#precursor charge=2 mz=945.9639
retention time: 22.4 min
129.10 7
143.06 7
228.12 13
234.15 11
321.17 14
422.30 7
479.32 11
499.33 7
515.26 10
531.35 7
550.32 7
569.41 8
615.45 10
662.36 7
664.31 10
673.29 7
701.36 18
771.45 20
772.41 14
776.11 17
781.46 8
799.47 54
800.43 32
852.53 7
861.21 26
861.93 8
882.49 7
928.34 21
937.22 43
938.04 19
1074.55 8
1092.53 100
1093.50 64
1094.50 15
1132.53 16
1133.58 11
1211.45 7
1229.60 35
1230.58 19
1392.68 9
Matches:
1. GIGLSAYHPTTENAGTSSK - 99%
Mods: none
Formula: C80H127N23O30
Monoisotopic mass: 1889.9119 Da
Precursor error: +0.7 ppm
Cleavages seen: 12 of 18
Protein: Adenomatous polyposis coli protein (Apc, Q61315)
Residues: 855-873
Order not fixed by the main ion series: G1-I2, S5-A6, P9-E12, S18-K19
Ions assigned: y1-H2O (129.10), a2 (143.06), b3 (228.12), y2 (234.15), y3 (321.17), y4 (422.30), y5 (479.32), b6 (499.33), y6 (550.32), y12 2+ (615.45), b7 (662.36), y7 (664.31), a8 (771.45), y15 2+ (776.11), b8-H2O (781.46), b8 (799.47), b8 isotope (800.43), y17 2+ (861.21), precursor-H2O 2+ (937.22), y11-H2O (1074.55), y11 (1092.53), y11 isotope (1093.50), y12-H2O (1211.45), y12 (1229.60), y12 isotope (1230.58), y13 (1392.68)

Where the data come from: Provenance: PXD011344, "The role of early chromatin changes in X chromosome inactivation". Source organism: Mus musculus. Conditions of this sample: strain: TX1072 female embryonic stem cell line or derived clone; material: embryonic stem cell nuclear extract; extract: anti-FLAG immunoprecipitation, on-bead digest. Cleaved with trypsin. Setup: Orbitrap Fusion, HCD. Fragment masses are of low resolution, good to about 0.5 m/z.